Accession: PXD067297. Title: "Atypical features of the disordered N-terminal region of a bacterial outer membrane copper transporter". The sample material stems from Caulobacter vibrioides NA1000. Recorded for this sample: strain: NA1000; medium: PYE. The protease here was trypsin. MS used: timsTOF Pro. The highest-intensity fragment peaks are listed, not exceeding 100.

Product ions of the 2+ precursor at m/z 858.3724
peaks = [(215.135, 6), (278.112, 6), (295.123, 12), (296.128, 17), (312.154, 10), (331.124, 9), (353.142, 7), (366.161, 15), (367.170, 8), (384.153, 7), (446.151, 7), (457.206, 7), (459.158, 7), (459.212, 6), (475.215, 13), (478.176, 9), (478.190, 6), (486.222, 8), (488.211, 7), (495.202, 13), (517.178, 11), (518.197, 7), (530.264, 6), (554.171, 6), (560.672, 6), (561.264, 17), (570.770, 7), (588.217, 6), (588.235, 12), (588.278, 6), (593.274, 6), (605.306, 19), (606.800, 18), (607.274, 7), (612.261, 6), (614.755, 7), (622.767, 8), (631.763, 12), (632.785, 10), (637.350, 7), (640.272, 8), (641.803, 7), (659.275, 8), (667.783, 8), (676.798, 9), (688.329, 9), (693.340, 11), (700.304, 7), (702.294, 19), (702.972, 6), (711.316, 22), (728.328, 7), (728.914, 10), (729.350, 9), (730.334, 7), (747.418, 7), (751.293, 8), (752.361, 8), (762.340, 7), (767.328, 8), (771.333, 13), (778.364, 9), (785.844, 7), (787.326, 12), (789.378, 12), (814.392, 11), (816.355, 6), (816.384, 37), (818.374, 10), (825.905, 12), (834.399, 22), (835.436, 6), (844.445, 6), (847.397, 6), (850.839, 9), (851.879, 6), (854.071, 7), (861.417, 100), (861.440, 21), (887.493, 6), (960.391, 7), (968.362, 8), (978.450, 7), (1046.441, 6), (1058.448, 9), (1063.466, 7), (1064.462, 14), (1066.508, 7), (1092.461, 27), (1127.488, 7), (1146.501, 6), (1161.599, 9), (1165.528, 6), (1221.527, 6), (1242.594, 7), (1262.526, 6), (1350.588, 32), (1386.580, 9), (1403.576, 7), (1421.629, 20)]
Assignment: ELSYNNINDTDAAFE (80%); else another sequence or form (20%)
Measured neutral mass: 1714.730 Da
Peaks accounted for: 816.384 b7-H2O; 1350.588 b12; 1092.461 y10-NH3; 834.399 b7; 1421.629 b13; 366.161 y3; 475.215 b4-H2O; 312.154 b3-H2O; 1386.580 y12; 331.124 internal NDT; 457.206 internal NIND; 446.151 internal NDTD; 1063.466 b9; 607.274 b5; 1146.501 b10-H2O; 1262.526 b11-NH3; 1046.441 b9-NH3